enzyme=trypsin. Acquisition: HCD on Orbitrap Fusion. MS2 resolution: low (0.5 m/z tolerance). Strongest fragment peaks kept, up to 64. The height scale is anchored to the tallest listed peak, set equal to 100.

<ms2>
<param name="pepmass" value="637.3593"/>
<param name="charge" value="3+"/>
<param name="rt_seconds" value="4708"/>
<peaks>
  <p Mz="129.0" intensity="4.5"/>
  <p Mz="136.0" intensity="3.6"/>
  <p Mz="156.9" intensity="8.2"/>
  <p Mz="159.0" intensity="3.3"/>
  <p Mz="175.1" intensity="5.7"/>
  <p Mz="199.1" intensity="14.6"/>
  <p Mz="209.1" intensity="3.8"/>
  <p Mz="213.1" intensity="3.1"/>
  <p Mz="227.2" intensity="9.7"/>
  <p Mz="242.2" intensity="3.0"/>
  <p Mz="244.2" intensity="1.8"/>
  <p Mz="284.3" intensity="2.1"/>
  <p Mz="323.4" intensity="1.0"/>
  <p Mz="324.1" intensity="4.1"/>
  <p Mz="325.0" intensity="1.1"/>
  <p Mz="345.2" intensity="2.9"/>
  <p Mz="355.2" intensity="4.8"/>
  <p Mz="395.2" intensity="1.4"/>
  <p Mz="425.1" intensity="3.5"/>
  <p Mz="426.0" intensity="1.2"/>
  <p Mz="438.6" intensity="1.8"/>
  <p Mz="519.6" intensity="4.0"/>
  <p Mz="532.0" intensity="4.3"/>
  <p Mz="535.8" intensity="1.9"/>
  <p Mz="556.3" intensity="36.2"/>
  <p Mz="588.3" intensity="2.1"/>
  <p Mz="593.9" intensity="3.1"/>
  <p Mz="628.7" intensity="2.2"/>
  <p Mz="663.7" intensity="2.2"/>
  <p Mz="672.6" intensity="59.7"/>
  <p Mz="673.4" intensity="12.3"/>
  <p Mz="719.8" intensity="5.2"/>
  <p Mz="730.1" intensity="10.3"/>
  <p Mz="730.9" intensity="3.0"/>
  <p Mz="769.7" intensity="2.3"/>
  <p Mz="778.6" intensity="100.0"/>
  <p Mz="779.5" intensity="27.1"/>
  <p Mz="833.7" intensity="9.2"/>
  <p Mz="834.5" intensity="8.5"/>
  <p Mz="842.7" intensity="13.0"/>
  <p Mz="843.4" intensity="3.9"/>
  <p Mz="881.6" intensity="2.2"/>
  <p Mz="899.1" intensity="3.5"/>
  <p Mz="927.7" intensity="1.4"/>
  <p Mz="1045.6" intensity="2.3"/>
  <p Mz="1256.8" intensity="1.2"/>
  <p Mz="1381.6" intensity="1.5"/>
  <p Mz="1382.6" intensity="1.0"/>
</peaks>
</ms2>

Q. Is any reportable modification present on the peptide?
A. No, none.

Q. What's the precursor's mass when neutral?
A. The neutral mass is 1909.056 Da, from (m/z − 1.00728) × 3.

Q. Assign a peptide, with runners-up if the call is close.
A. ILQPDAPLWVRFEAVR
Confidence: 0.99

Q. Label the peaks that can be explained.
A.
- y1, 175.1
- y3, 345.2
- y8++, 532.0
- y9++, 588.3
- y11++, 672.6
- y12++, 730.1
- y13++, 778.6
- y13+++, 519.6
- y14++, 842.7
- y15++, 899.1
- b2, 227.2
- b3, 355.2
- y8-NH3, 1045.6
- y14-H2O++, 833.7
- y14-H2O+++, 556.3
- b2-H2O, 209.1
- a2, 199.1
- immonium W, 159.0

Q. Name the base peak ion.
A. Peak at m/z 778.6, assigned y13++: the last 13 residues (PDAPLWVRFEAVR), charge 2+.

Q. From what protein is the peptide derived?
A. WD repeat-containing protein 81 (Wdr81, Q5ND34), residues 785 to 800.

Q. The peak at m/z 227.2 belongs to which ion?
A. That peak, m/z 227.2, is b2: the first 2 residues (IL), charge 1+.

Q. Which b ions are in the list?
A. b2 and b3.